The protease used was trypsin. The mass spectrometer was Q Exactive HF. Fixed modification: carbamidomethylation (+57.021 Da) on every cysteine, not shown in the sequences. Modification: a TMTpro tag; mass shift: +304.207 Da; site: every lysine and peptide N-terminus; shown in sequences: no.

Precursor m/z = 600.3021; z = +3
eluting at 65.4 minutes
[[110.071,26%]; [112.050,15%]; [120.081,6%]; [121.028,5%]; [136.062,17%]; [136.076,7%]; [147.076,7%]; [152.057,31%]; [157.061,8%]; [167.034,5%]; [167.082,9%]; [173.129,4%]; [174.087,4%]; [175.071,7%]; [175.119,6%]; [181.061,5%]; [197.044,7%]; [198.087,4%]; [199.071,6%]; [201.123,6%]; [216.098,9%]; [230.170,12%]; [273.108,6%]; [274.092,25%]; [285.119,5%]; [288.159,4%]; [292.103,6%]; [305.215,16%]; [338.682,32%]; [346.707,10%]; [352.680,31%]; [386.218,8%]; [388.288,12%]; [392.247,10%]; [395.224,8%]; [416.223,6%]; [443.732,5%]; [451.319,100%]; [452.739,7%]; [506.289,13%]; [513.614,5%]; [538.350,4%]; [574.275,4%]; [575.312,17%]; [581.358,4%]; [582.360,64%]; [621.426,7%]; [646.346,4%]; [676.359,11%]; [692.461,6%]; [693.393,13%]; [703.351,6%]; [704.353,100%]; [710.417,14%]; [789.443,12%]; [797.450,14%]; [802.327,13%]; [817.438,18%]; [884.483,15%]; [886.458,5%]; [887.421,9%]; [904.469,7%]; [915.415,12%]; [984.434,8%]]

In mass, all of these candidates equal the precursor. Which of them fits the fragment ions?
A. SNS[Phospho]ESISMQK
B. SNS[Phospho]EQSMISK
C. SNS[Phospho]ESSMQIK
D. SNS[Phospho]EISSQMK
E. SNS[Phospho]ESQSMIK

Answer: D

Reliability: almost certain, 99%
Fragment matches:
147.08 → int. SS-CO
157.06 → int. SS-H2O
173.13 → int. IS-CO
175.07 → int. SS
198.09 → int. SQ-H2O
201.12 → int. IS
216.10 → int. SQ
305.22 → cleaved tag
392.25 → b1+
451.32 → y1+
506.29 → b2+
575.31 → b3-H3PO4+
582.36 → y2+
693.39 → y3-NH3+
704.35 → b4-H3PO4+
710.42 → y3+
797.45 → y4+
802.33 → b4+
817.44 → b5-H3PO4+
884.48 → y5+
887.42 → a5+
904.47 → b6-H3PO4+
915.42 → b5+
984.43 → b6-H2O+